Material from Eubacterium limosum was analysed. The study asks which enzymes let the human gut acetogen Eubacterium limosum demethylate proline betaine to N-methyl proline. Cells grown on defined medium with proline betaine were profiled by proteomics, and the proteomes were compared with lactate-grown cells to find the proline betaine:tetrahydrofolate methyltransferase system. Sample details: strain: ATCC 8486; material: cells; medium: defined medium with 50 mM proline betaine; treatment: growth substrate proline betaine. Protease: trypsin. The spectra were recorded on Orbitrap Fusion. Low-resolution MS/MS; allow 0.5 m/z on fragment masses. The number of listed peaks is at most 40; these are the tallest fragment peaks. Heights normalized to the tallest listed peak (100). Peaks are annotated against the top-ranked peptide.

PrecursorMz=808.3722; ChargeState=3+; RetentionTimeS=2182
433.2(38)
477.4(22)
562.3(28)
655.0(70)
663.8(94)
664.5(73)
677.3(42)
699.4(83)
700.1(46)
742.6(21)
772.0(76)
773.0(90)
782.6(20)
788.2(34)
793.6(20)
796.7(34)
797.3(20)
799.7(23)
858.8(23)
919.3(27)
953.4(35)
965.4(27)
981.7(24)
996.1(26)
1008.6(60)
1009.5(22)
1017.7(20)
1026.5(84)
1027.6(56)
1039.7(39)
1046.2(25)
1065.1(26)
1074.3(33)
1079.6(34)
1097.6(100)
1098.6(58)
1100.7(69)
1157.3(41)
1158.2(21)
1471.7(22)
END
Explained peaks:
y4: 433.2
y8^2: 477.4
y5 or b5: 562.3
y11^2: 663.8
y6 or b6: 677.3
y12^2: 699.4
y13^2: 773.0
y8: 953.4
y17^2: 981.7
b17^2: 996.1
b9-H2O or y18-H2O^2: 1008.6
y18^2: 1017.7
b9: 1026.5
b9+i: 1027.6
b18^2: 1039.7
y19-H2O^2: 1065.1
y19^2: 1074.3
b10: 1097.6
b10+i: 1098.6
Leading candidate: YIIATDTTFAPFEFEDESGNR 0.99
Intensity explained: 56%
Bond coverage: 9 of 20
Protein: Glutamine ABC transporter substrate-binding protein (B2M23_07330, A0AAC9QTI4)
Position in protein: 38-58
Protein's organism: Eubacterium limosum
Observed mass: 2422.095 Da
Order taken from the database: Y1-I2, T5-T8, P11-E13, F14-E17, G19-R21